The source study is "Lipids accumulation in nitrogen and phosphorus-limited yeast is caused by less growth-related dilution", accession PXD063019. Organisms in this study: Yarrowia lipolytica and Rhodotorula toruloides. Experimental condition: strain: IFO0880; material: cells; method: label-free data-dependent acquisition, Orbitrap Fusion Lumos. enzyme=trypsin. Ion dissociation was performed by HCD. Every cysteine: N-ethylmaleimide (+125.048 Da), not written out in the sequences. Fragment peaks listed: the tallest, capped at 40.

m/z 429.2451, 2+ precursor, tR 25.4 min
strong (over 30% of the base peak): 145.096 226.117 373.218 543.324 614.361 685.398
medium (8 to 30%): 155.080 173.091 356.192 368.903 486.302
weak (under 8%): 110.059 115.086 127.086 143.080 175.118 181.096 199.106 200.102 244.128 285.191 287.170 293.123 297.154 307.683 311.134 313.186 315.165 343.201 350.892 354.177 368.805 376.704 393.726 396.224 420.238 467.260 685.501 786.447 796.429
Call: ATAAGLPTR, probability 99%
Chemical formula: C36H64N12O12; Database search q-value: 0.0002; Residues whose order the peaks leave open: P7-T8
Peak annotations: 175.118 = y1+, 373.218 = y3+, 486.302 = y4+, 543.324 = y5+, 614.361 = y6+, 307.683 = y6++, 685.398 = y7+, 343.201 = y7++, 786.447 = y8+, 393.726 = y8++, 173.091 = b2+, 244.128 = b3+, 315.165 = b4+, 356.192 = y3-NH3+, 155.080 = b2-H2O+, 226.117 = b3-H2O+, 297.154 = b4-H2O+, 354.177 = b5-H2O+, 467.260 = b6-H2O+, 145.096 = a2+, 287.170 = a4+, 420.238 = p-H2O++, 115.086 = internal-AA-CO, 143.080 = internal-AA, 181.096 = internal-PT-H2O, 199.106 = internal-PT, 200.102 = internal-AAG, 313.186 = internal-AAGL